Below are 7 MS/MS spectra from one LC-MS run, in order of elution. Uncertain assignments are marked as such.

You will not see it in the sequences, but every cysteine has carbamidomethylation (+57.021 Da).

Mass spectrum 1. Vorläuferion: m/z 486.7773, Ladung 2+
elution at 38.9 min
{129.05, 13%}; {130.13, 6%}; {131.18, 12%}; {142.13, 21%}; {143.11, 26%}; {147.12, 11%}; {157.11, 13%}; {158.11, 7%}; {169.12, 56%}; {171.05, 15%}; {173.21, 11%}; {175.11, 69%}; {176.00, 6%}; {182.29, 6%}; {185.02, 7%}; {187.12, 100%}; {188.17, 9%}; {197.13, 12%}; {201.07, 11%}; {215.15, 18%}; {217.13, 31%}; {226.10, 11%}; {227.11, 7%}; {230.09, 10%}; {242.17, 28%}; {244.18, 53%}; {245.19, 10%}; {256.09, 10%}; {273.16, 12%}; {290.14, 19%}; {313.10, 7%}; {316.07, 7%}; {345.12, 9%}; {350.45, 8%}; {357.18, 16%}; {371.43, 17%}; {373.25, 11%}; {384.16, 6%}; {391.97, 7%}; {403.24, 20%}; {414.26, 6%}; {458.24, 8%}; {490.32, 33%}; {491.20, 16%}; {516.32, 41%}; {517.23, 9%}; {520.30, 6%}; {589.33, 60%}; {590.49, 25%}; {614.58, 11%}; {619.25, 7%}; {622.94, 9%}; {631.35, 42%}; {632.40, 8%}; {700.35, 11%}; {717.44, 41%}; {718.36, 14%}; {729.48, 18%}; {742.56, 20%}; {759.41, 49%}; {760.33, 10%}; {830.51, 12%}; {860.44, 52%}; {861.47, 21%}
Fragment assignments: 175.11 y1+ +R; 290.14 y2+ +D; 403.24 y3+ +I; 490.32 y4+ +S; 589.33 y5+ +V; 717.44 y6+ +Q; 830.51 y7+ +L; 143.11 b2+ +AA; 256.09 b3+ +L; 384.16 b4+ +Q; 157.11 y1-H2O+; 273.16 y2-NH3+; 700.35 y6-NH3+; 590.49 y5+ iso1; 718.36 y6+ iso1
Peptide matches: {"AALQVSIDR": "99%"}
Mass error: +0.1 ppm
Organism: Mycolicibacterium smegmatis
Measured neutral mass: 971.540 Da
Order taken from the database: none

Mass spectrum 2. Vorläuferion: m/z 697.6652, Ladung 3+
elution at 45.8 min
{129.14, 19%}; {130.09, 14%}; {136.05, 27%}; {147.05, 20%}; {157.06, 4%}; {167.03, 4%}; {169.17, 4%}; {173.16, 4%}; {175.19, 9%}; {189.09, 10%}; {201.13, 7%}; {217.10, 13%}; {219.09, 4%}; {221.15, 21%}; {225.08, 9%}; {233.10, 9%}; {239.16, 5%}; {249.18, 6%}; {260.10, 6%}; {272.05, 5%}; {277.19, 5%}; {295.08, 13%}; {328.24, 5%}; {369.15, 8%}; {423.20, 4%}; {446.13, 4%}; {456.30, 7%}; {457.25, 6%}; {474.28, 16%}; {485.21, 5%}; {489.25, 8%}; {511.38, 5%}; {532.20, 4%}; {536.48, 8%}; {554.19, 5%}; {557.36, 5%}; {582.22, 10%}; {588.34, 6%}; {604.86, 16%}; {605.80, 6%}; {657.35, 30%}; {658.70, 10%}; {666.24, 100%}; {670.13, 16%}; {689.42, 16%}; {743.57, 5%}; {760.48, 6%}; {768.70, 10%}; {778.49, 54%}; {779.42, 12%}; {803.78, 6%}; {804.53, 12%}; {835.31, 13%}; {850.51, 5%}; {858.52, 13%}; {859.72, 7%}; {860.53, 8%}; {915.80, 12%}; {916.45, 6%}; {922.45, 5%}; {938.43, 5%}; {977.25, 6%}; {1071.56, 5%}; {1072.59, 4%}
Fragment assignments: 147.05 y1+ +K; 260.10 y2+ +L; 423.20 y3+ +Y; 768.70 y13++; 803.78 y14++ +A; 582.22 y15+++ +H; 217.10 b2+ +SE; 485.21 b4+ +MH; 670.13 b6+ +AN; 778.49 b14++; 835.31 b15++ +I; 916.45 b16++ +Y; 129.14 y1-H2O+; 189.09 a2+; 136.05 immonium Y
Peptide matches: {"SEMHANRPDSDSLDIYLK": "90%"}
Mass error: -0.0 ppm
Organism: Mycolicibacterium smegmatis
Measured neutral mass: 2089.974 Da
Order taken from the database: S1-E2, R7-D14

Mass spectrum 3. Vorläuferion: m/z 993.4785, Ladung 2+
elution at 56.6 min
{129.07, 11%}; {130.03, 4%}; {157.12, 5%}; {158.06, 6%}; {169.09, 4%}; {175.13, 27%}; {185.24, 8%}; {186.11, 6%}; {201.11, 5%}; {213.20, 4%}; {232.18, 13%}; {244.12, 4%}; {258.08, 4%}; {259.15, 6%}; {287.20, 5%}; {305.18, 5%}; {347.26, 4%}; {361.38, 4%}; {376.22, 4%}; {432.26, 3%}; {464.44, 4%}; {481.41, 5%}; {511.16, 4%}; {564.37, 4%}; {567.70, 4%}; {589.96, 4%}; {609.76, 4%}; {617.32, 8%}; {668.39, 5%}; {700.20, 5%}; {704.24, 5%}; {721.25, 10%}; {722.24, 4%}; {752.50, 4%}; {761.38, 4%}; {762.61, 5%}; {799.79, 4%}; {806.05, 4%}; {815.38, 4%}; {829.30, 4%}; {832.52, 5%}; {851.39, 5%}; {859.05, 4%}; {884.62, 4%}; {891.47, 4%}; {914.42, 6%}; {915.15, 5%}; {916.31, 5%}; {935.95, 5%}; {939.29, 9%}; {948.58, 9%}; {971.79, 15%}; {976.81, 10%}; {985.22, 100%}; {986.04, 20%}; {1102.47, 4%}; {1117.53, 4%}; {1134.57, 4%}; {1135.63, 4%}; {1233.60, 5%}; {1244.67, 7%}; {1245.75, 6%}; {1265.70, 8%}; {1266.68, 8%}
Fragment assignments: 175.13 y1+ +R; 1265.70 y12+; 721.25 b6+; 891.47 b8+ +GI; 1134.57 b10+ +EN; 1233.60 b11+ +V; 617.32 b11++; 157.12 y1-H2O+; 158.06 y1-NH3+; 305.18 y2-NH3+; 376.22 y3-NH3+; 948.58 y9-H2O+; 287.20 b2-NH3+; 704.24 b6-NH3+; 761.38 b7-NH3+; 1117.53 b10-NH3+; 129.07 a1+; 564.37 a5+; 722.24 b6+ iso1; 1266.68 y12+ iso1
Peptide matches: {"RFCGAEGIENVTTASAFR": "99%"}
Mass error: -0.0 ppm
Organism: Mycolicibacterium smegmatis
Measured neutral mass: 1984.942 Da
Order taken from the database: R1-E6, G7-I8, E9-N10, T12-F17

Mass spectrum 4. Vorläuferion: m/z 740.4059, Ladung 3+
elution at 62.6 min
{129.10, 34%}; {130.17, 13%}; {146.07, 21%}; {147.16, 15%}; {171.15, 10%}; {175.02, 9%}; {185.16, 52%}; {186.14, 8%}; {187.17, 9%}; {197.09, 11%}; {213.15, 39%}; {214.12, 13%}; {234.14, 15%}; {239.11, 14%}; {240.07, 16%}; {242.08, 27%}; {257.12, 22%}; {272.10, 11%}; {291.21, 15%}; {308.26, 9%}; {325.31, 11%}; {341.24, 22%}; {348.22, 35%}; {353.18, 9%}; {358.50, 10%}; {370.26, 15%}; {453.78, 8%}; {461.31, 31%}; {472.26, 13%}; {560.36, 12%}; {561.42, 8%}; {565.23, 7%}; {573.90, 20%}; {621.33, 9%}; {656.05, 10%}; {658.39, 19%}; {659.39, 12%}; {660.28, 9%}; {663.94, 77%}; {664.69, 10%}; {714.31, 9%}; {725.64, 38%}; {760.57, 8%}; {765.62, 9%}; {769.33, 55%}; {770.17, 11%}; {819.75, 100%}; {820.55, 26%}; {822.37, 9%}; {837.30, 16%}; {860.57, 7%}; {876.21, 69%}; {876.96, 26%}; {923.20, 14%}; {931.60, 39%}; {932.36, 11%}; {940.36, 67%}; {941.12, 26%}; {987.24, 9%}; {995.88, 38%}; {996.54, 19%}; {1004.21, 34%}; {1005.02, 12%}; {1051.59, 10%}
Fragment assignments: 234.14 y2+ +SK; 291.21 y3+ +G; 146.07 y3++; 348.22 y4+ +G; 461.31 y5+ +L; 560.36 y6+ +V; 573.90 y11++; 725.64 y14++ +STD; 769.33 y15++ +S; 819.75 y16++ +T; 876.21 y17++ +L; 940.36 y18++ +Q; 1004.21 y19++ +Q; 213.15 b2+ +VL; 341.24 b3+ +Q; 663.94 b12++; 129.10 y1-H2O+; 185.16 a2+
Peptide matches: {"VLQQLTSSTDRPYAVVLGGSK": "99%"}
Mass error: +0.1 ppm
Organism: Mycolicibacterium smegmatis
Measured neutral mass: 2218.196 Da
Order taken from the database: V1-L2, S8-D10, R11-P12, Y13-V15, S20-K21

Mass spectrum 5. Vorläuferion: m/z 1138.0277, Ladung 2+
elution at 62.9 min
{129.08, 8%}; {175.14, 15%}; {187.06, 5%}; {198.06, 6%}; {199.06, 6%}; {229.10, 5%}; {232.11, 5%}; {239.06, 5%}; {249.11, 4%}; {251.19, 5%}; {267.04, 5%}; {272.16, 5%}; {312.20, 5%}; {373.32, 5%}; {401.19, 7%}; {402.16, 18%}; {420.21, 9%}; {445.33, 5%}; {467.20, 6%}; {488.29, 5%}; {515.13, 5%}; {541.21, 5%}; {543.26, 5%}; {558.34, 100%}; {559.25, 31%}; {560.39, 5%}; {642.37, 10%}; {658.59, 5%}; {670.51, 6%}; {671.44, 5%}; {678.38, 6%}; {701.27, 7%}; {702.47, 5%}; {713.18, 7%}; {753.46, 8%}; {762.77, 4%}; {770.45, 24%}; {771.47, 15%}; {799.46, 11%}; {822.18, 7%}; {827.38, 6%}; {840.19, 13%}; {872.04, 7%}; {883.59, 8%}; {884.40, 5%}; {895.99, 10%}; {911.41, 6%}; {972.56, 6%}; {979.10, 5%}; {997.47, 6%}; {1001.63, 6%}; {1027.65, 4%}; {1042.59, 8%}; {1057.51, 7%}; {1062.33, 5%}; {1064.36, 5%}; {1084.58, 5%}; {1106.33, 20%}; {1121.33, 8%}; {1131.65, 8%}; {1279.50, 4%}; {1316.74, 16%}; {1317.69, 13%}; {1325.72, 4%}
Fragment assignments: 175.14 y1+ +R; 558.34 y5+; 770.45 y7+ +PD; 883.59 y8+ +L; 872.04 y15++; 420.21 b4+; 670.51 b6+ +IH; 799.46 b7+ +E; 1279.50 b11+; 229.10 y2-NH3+; 187.06 b2-H2O+; 402.16 b4-H2O+; 642.37 a6+; 559.25 y5+ iso1; 884.40 y8+ iso1
Peptide matches: {"GFQSIHESDM[Oxidation]MLLPDPNTAR": "60%", "GFQSIHESDMM[Oxidation]LLPDPNTAR": "40%"}
Organism: Mycolicibacterium smegmatis
Measured neutral mass: 2274.041 Da

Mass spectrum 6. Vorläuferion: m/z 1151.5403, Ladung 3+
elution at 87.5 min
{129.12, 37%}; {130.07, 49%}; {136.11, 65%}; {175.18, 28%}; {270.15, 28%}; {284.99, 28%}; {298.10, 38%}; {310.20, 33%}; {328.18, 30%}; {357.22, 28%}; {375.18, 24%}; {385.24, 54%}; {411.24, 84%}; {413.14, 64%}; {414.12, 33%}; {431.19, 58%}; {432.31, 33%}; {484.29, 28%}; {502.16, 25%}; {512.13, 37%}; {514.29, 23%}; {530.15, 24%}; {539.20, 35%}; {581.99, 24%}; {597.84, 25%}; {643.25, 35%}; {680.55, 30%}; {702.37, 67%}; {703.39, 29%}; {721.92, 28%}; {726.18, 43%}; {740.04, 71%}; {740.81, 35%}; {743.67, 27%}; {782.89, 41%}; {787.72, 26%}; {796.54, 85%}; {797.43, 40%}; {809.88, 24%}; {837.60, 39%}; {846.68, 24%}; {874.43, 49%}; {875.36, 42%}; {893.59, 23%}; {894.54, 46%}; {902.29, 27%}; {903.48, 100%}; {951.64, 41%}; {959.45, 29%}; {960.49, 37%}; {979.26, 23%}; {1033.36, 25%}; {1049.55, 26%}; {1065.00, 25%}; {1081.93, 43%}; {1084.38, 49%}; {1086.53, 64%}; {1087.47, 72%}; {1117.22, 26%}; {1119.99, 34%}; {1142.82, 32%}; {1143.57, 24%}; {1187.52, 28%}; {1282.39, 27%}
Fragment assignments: 310.20 y2+ +YK; 411.24 y3+ +T; 539.20 y4+ +Q; 270.15 y4++; 702.37 y5+ +Y; 874.43 y7+ +GD; 1086.53 y9+ +PD; 1187.52 y10+ +T; 431.19 b3+ +EWD; 530.15 b4+ +V; 643.25 b5+ +L; 893.59 b7+ +LH; 740.04 b13++; 796.54 b14++ +L; 959.45 b17++ +VNL; 1033.36 b18++ +M[Oxidation]; 129.12 y1-H2O+; 298.10 b2-H2O+; 413.14 b3-H2O+; 136.11 immonium Y; 703.39 y5+ iso1
Peptide matches: {"EWDVLLHADRDGALVNLM[Oxidation]NSTPDGDYQTYK": "99%"}
Mass error: +0.0 ppm
Organism: Mycolicibacterium smegmatis
Measured neutral mass: 3451.599 Da
Order taken from the database: E1-D3, L6-H7, A8-A13, V15-L17, N19-S20, P22-D23, G24-D25, Y29-K30

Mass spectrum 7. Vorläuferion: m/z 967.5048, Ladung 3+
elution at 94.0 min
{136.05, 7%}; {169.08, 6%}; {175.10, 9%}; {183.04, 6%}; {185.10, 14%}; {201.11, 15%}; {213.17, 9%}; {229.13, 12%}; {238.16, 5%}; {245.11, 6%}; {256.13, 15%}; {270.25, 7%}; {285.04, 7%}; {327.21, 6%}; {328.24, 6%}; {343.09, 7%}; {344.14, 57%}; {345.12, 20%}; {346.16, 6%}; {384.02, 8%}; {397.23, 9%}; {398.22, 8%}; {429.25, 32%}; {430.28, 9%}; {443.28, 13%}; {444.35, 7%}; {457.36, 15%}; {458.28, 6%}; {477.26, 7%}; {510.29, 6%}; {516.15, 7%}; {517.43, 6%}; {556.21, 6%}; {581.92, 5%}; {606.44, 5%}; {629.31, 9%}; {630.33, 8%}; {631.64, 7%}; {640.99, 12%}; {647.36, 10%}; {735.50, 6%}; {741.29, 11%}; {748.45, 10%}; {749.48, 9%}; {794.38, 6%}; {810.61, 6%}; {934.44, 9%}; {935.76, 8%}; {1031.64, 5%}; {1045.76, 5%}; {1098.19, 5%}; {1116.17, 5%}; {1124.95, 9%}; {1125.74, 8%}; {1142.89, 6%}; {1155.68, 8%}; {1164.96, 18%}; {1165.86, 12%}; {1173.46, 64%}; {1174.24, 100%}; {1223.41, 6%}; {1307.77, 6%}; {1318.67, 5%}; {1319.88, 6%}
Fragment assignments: 175.10 y1+ +R; 477.26 y5+; 647.36 y7+ +GI; 748.45 y8+ +T; 934.44 y10+ +SV; 1124.95 y22++; 1173.46 y23++ +P; 229.13 b2+ +LD; 344.14 b3+ +D; 457.36 b4+ +I; 556.21 b5+ +V; 245.11 y2-NH3+; 629.31 y7-H2O+; 1318.67 y14-H2O+; 201.11 a2+; 429.25 a4+; 458.28 b4+ iso1
Peptide matches: {"LDDIVPPTTLFHTNTSTLSVTGIASGSR": "90%"}
Mass error: -0.1 ppm
Organism: Mycolicibacterium smegmatis
Measured neutral mass: 2899.493 Da
Order taken from the database: L1-D2, P7-L18, S19-V20, G22-I23, A24-S27

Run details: Sample from Mycolicibacterium smegmatis. Sample details: material: whole cells; medium: Middlebrook 7H9; time: mid-exponential phase (OD600 0.8); genotype: nagA deletion mutant. For digestion, trypsin was used. Mass spectrometer: Orbitrap Fusion. The fragment scans are low resolution (about ±0.5 m/z).